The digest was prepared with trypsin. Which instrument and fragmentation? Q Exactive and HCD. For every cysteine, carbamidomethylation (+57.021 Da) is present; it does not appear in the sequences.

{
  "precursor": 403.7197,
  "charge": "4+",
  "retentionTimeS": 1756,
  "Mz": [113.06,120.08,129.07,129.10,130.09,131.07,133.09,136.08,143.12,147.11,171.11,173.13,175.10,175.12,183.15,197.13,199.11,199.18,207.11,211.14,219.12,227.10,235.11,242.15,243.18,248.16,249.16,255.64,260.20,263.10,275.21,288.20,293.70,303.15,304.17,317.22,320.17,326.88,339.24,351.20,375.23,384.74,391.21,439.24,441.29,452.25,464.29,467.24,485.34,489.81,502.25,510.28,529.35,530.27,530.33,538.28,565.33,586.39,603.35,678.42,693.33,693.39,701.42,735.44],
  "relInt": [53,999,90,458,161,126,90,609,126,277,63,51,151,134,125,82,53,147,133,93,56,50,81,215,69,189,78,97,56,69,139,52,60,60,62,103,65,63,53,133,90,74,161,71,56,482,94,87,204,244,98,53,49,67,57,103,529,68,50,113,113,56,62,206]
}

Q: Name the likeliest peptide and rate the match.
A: AYRFPEFDTPIKK
Posterior probability: 0.99

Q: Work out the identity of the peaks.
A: 120.08 imm. F, 129.10 y1-H2O, 130.09 y1-NH3, 136.08 imm. Y, 147.11 y1, 207.11 a2, 235.11 b2, 243.18 y4^2, 275.21 y2, 293.70 y5^2, 339.24 internal PIK, 391.21 b3, 467.24 internal YRF, 485.34 y4, 510.28 a4, 530.27 internal RFPE, 538.28 b4, 586.39 y5, 701.42 y6